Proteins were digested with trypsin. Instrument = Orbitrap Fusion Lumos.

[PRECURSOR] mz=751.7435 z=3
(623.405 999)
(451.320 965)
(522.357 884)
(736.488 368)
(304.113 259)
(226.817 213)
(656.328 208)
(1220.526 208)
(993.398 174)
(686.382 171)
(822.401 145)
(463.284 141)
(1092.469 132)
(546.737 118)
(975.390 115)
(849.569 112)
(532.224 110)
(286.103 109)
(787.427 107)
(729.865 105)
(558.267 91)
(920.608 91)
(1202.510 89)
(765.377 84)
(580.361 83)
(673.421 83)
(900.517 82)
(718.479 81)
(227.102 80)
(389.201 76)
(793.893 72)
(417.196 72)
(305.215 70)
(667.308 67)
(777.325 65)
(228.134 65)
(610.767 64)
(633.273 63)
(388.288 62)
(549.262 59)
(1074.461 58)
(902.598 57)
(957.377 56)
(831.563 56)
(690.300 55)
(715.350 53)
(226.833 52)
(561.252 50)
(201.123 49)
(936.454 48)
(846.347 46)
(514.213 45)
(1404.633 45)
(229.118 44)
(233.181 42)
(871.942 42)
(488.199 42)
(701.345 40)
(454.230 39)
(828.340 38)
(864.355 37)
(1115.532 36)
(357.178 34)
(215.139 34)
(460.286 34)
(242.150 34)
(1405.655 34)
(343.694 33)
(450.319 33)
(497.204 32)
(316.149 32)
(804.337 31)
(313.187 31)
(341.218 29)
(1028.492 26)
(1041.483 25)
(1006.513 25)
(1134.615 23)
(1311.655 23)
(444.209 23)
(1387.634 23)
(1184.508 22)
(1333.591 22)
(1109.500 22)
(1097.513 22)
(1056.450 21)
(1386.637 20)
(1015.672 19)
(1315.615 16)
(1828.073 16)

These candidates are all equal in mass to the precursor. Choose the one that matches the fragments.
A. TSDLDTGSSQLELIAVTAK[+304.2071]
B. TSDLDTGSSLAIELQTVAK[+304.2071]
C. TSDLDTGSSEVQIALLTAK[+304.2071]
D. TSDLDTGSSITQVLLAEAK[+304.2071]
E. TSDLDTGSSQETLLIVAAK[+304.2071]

Choice C (TSDLDTGSSEVQIALLTAK[+304.2071]). The b and y ion matches total 10 for A, 9 for B, 16 for C, 9 for D and 9 for E.

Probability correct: 99%
Peaks accounted for: int DL-CO = 201.123, int LT = 215.139, int VQ = 228.134, int DL = 229.118, int QI = 242.150, b3-H2O = 286.103, b3 = 304.113, intact tag = 305.215, int QIA = 313.187, int SDL = 316.149, int VQI = 341.218, int EVQ = 357.178, a4 = 389.201, b4 = 417.196, int SEVQ = 444.209, y1 = 451.320, b5-H2O = 514.213, y2 = 522.357, b5 = 532.224, y3 = 623.405, b6 = 633.273, b7 = 690.300, y4-H2O = 718.479, y4 = 736.488, b8 = 777.325, y5-H2O = 831.563, b9-H2O = 846.347, y5 = 849.569, b9 = 864.355, y6-H2O = 902.598, y6 = 920.608, b10-H2O = 975.390, b10 = 993.398, b11-H2O = 1074.461, b11 = 1092.469, b12-H2O = 1202.510, b12 = 1220.526, b14-H2O = 1386.637, b14-H2O iso1 = 1387.634